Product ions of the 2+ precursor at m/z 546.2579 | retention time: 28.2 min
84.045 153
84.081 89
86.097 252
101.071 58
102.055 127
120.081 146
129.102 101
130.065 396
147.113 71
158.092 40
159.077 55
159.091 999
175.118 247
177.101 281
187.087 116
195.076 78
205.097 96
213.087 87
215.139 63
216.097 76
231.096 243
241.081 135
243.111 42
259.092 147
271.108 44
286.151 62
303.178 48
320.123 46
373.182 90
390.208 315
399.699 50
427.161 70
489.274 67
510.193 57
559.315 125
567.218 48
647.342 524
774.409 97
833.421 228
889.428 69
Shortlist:
- EEWTGVSQR [near certain, 99%]
PTMs: none | Molecular formula: C46H70N14O17 | Monoisotopic mass: 1090.5043 Da | Explained intensity: 61% | Cleavages seen: 6 of 8 | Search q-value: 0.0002 | Protein's organism: Nitrospira moscoviensis | Stretches of unproven order: T4-G5
Fragment annotation:
84.045 153 imm(E-H2O)
84.081 89 unassigned
86.097 252 unassigned
101.071 58 imm(Q)
102.055 127 a1+
120.081 146 unassigned
129.102 101 unassigned
130.065 396 unassigned
147.113 71 unassigned
158.092 40 y1-NH3+
159.077 55 internal TG
159.091 999 imm(W)
175.118 247 y1+
177.101 281 unassigned
187.087 116 unassigned
195.076 78 unassigned
205.097 96 unassigned
213.087 87 unassigned
215.139 63 unassigned
216.097 76 internal SQ
231.096 243 a2+
241.081 135 b2-H2O+
243.111 42 unassigned
259.092 147 b2+
271.108 44 unassigned
286.151 62 y2-NH3+
303.178 48 y2+
320.123 46 unassigned
373.182 90 y3-NH3+
390.208 315 y3+
399.699 50 unassigned
427.161 70 b3-H2O+
489.274 67 y4+
510.193 57 unassigned
559.315 125 unassigned
567.218 48 unassigned
647.342 524 y6+
774.409 97 unassigned
833.421 228 y7+
889.428 69 unassigned

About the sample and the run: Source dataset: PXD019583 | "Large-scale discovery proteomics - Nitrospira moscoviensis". Origin (species): Nitrospira moscoviensis. Conditions of this sample: run type: fraction series; strain: M-1; genome: NZ_CP011801.1; material: cells; medium: NOB mineral salts medium with nitrite; setting: membrane bioreactor, steady state; extract: soluble protein fraction, high pH reversed-phase fractionated; fraction: high pH fraction 2. Cleavage enzyme: trypsin. Note that the instrument was Q Exactive.